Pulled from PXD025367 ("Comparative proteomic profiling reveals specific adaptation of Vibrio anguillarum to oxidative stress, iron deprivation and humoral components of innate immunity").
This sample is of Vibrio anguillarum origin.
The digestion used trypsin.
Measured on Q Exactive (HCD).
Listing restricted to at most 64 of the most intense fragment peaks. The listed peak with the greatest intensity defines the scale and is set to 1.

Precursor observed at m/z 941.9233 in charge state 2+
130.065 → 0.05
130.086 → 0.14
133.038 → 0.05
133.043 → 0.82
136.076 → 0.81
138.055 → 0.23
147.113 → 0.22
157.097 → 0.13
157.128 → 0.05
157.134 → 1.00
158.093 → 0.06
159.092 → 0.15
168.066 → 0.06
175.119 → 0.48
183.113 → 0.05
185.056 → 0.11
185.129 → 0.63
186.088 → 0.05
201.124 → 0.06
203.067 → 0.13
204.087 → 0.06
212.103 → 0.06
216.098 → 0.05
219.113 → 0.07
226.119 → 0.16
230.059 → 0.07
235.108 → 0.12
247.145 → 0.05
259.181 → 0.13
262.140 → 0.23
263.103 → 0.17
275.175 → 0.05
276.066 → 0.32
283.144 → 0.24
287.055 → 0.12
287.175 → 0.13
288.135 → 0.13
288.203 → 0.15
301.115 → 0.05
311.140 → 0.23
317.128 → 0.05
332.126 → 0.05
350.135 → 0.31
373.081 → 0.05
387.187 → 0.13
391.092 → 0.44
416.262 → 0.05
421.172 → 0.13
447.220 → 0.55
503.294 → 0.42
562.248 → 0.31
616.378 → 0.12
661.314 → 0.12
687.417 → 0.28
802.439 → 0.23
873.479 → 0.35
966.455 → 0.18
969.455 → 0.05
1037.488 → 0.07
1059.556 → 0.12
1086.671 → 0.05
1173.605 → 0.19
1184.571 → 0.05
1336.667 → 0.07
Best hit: GVC(cam)DDYNWADAISQLR (99%)
Modified residues: carbamidomethylation on C3
Formula: C80H119N23O28S
Calculated monoisotopic mass: 1881.8316 Da
Precursor error: +0.3 ppm
Bonds covered: 13 of 15
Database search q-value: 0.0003
Protein match: Uridylate kinase (pyrH, A0A191W5P4)
Taxon: Vibrio anguillarum
Peak annotations: y1 = 175.119, y2 = 288.203, y3 = 416.262, y4 = 503.294, y5 = 616.378, y6 = 687.417, y7 = 802.439, y8 = 873.479, y9 = 1059.556, y10 = 1173.605, y11 = 1336.667, b2 = 157.097, b3 = 317.128, y1-NH3 = 158.093, DAIS internal = 387.187, C(cam)DD internal = 391.092, Imm-C(cam) = 133.043, Imm-Y = 136.076, Imm-W = 159.092